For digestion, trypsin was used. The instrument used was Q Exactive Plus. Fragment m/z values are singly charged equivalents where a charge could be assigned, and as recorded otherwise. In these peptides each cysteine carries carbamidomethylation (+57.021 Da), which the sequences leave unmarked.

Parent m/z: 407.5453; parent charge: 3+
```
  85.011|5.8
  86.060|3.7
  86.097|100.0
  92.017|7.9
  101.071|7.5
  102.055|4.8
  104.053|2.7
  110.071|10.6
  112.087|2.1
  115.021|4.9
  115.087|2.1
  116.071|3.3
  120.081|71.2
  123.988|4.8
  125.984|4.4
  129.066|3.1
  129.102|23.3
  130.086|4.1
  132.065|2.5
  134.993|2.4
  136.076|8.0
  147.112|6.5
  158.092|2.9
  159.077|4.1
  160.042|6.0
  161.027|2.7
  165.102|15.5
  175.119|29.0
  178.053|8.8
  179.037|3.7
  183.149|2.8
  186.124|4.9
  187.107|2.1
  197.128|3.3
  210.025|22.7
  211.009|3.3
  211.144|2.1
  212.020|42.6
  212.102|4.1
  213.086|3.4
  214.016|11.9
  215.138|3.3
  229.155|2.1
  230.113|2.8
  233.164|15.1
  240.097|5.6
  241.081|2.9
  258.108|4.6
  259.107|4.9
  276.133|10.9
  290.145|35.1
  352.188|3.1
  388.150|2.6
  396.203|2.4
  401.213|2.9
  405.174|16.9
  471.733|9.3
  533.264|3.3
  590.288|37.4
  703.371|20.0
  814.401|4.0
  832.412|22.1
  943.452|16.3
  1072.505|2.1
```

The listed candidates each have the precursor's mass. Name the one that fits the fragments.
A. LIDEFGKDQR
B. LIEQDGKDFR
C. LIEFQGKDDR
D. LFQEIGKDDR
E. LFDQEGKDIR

LFQEIGKDDR, candidate D. b and y ions that find a matching peak: 1 for A, 1 for B, 5 for C, 8 for D and 1 for E.

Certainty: secure
Fragment annotation:
86.097 L/I immonium
101.071 Q immonium
102.055 E immonium
112.087 R-NH3 immonium
120.081 F immonium
158.092 y1-NH3+
175.119 y1+
186.124 internal GK
230.113 internal QE-CO
233.164 a2+
240.097 internal QE-H2O
258.108 internal QE
276.133 internal FQ
290.145 y2+
352.188 y6++
388.150 y3-NH3+
405.174 y3+
471.733 y8-H2O++
533.264 y4+
590.288 y5+
703.371 y6+
814.401 y7-H2O+
832.412 y7+
943.452 y8-NH3+